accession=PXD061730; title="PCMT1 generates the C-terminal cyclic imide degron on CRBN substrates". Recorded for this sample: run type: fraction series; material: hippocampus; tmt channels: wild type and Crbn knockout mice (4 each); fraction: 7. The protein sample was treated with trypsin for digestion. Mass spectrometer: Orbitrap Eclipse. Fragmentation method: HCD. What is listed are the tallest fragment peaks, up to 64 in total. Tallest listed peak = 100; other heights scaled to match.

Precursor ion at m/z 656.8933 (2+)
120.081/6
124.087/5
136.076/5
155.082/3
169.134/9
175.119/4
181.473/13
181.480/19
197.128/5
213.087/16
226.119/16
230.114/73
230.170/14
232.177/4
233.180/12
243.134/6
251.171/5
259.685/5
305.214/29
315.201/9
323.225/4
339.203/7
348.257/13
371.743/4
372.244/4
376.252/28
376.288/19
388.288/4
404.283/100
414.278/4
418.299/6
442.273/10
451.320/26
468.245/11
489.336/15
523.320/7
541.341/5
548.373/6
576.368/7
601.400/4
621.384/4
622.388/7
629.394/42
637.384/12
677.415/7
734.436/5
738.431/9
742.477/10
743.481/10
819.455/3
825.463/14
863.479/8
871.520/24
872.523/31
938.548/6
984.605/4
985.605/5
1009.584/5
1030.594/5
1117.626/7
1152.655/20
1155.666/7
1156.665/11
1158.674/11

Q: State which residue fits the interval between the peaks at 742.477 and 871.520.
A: The residue matching the gap of 129.043 is glutamate (E), residue mass 129.043.

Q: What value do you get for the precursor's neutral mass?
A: Neutral mass: 1311.772 Da; formula: (m/z − 1.00728) × 2.

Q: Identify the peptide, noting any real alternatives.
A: [TMTpro]-VPQLEIVPN
Assignment confidence: 0.99

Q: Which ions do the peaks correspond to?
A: y2-NH3 213.087; y2 230.114; cleaved tag 305.214; int. PQL 339.203; a1 376.288; b1 404.283; int. PQLE 468.245; a3 601.400; b3 629.394; b4 742.477; b5 871.520; b6 984.605; b6 iso1 985.605

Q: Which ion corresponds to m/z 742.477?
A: That's b4 at m/z 742.477, in other words the first 4 residues (VPQL), charge 1+.